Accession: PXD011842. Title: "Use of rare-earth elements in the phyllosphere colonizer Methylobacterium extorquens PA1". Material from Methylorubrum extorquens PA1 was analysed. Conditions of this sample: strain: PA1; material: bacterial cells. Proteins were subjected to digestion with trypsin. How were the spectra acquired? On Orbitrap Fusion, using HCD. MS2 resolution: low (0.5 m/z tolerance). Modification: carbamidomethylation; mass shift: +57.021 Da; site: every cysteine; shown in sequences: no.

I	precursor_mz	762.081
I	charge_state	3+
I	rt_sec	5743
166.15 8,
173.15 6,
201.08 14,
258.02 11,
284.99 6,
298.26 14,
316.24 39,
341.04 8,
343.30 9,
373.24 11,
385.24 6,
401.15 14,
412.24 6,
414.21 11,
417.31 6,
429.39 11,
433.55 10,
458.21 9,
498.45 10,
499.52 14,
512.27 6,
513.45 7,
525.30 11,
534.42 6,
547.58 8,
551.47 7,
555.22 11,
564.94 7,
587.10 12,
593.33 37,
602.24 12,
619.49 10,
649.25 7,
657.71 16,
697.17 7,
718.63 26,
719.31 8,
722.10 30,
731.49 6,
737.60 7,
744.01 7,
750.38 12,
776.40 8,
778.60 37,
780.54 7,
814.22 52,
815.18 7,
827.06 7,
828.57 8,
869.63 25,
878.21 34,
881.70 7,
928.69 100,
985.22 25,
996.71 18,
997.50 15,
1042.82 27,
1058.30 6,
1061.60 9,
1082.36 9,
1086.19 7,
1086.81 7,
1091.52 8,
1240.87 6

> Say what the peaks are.
928.69 y18++; 814.22 y16++; 316.24 b3; 778.60 y15++; 593.33 y12++; 878.21 y17++; 722.10 y14++; 1042.82 y20++; 985.22 y19++; 657.71 y13++; 298.26 b3-H2O; 201.08 b2; 401.15 y7++ or a4; 429.39 b4; 619.49 y18+++; 166.15 y2++; 1086.19 y21++; 564.94 y11++; 173.15 a2; 512.27 b5-H2O

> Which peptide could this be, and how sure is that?
- LSDITQALEQGGASLGALLDRR | firm, 99%

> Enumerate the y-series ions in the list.
y2, y11, y12, y13, y14, y15, y16, y17, y18, y19, y20 and y21.

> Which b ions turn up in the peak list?
b2, b3 and b4.